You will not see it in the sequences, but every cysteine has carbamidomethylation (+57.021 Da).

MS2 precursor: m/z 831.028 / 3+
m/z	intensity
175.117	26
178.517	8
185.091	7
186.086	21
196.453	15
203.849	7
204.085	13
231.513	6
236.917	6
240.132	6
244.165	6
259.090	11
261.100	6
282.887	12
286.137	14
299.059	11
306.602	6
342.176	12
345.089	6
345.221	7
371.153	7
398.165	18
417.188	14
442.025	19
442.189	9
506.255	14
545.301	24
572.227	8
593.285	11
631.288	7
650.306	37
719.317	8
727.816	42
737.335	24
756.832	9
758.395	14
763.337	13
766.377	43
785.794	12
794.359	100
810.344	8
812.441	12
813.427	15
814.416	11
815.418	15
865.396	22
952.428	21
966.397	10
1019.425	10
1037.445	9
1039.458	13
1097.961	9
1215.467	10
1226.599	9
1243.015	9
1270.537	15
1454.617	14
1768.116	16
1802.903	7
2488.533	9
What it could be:
- GVEEYSTEAAPSSGSSSAGSGSTTER, 99%
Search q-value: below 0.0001
Species: Sparus aurata
Order not shown by the fragments: G1-E3, E4-A9, P11-S12, S13-S15, T23-E25
Explained peaks:
175.117	26	y1
178.517	8	?
185.091	7	internal PS
186.086	21	?
196.453	15	?
203.849	7	?
204.085	13	?
231.513	6	?
236.917	6	?
240.132	6	internal AAP
244.165	6	?
259.090	11	internal EE
261.100	6	?
282.887	12	?
286.137	14	b3
299.059	11	?
306.602	6	?
342.176	12	?
345.089	6	?
345.221	7	?
371.153	7	?
398.165	18	?
417.188	14	?
442.025	19	?
442.189	9	?
506.255	14	y4
545.301	24	?
572.227	8	?
593.285	11	y5
631.288	7	?
650.306	37	y6
719.317	8	?
727.816	42	y16²⁺
737.335	24	y7
756.832	9	?
758.395	14	?
763.337	13	y17²⁺
766.377	43	?
785.794	12	?
794.359	100	y8
810.344	8	?
812.441	12	?
813.427	15	?
814.416	11	?
815.418	15	?
865.396	22	y9
952.428	21	y10
966.397	10	b9
1019.425	10	b10-H2O
1037.445	9	b10
1039.458	13	y11
1097.961	9	?
1215.467	10	?
1226.599	9	?
1243.015	9	?
1270.537	15	y14
1454.617	14	y16
1768.116	16	?
1802.903	7	?
2488.533	9	?

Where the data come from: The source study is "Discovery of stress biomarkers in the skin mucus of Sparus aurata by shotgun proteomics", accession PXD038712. The origin of the sample is Sparus aurata. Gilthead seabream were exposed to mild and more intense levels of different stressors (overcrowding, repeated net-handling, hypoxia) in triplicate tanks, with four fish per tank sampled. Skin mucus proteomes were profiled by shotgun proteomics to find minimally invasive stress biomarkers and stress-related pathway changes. The sample was digested using trypsin. Which instrument? Q Exactive.